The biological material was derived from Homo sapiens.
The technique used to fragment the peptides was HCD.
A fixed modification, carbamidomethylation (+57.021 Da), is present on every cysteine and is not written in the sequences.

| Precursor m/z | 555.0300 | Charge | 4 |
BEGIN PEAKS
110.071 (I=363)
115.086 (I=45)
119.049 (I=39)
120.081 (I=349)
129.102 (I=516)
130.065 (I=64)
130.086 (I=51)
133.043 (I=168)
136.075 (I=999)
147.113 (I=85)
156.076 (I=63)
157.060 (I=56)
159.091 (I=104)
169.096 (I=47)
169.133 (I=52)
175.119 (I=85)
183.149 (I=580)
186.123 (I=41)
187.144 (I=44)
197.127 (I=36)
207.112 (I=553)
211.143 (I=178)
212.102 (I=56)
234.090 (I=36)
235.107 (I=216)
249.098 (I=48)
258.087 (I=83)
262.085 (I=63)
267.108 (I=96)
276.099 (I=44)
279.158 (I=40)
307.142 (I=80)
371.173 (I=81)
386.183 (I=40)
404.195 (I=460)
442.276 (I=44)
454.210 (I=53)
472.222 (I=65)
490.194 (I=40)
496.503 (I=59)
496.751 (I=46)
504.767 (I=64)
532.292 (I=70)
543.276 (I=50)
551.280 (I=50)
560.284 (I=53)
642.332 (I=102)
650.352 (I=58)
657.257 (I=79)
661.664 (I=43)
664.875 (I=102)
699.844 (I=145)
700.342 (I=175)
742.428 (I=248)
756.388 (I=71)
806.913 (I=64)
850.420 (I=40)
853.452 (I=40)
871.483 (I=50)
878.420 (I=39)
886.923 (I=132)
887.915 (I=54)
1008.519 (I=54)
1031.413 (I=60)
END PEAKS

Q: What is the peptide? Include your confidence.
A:
#1 YAPICTIDFQHEPIKPCK | fairly confident

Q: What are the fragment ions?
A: 147.11: y1, 307.14: y2, 404.20: y3, 532.29: y4, 742.43: y6, 1008.52: y8, 504.77: y8²⁺, 642.33: y10²⁺, 699.84: y11²⁺, 756.39: y12²⁺, 806.91: y13²⁺, 886.92: y14²⁺, 661.66: y16³⁺, 496.50: y16⁴⁺, 235.11: b2, 129.10: y1-H2O, 130.09: y1-NH3, 386.18: y3-H2O, 853.45: y7-H2O, 560.28: y9-NH3²⁺, 878.42: y14-NH3²⁺, 207.11: a2, 169.10: internal AP, 183.15: internal PI-CO, 211.14: internal PI, 234.09: internal CT-CO, 249.10: internal HE-H2O, 262.09: internal CT, 267.11: internal HE, 371.17: internal PIC, 472.22: internal PICT, 490.19: internal CTID, 110.07: imm. H, 120.08: imm. F, 133.04: imm. C(cam), 136.08: imm. Y, 496.75: y16⁴⁺ isotope, 700.34: y11²⁺ isotope